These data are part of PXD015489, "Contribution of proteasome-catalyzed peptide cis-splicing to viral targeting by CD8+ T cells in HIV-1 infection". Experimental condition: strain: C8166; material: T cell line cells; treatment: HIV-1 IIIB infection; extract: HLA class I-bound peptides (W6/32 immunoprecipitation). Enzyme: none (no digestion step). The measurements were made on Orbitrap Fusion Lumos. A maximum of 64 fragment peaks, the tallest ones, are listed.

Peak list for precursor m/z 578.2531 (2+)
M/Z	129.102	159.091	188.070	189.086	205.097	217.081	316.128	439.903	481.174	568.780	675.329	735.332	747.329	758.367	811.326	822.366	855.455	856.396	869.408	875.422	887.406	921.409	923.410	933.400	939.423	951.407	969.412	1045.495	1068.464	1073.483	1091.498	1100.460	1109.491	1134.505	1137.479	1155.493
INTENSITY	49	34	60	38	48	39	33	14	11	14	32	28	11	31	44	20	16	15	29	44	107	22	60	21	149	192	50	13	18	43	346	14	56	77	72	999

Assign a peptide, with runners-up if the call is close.
SEKKSDM[Oxidation]EW
Conf.: 99%

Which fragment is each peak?
159.091 (Imm-W), 189.086 (a2), 205.097 (y1), 217.081 (b2), 316.128 (y2-H2O), 481.174 (y3), 675.329 (b6), 747.329 (y6-CH4SO), 758.367 (b7-CH4SO), 811.326 (y6), 822.366 (b7), 875.422 (y7-CH4SO), 887.406 (b8-CH4SO), 921.409 (y7-H2O), 923.410 (a8), 933.400 (b8-H2O), 939.423 (y7), 951.407 (b8), 1068.464 (y8), 1155.493 (prec)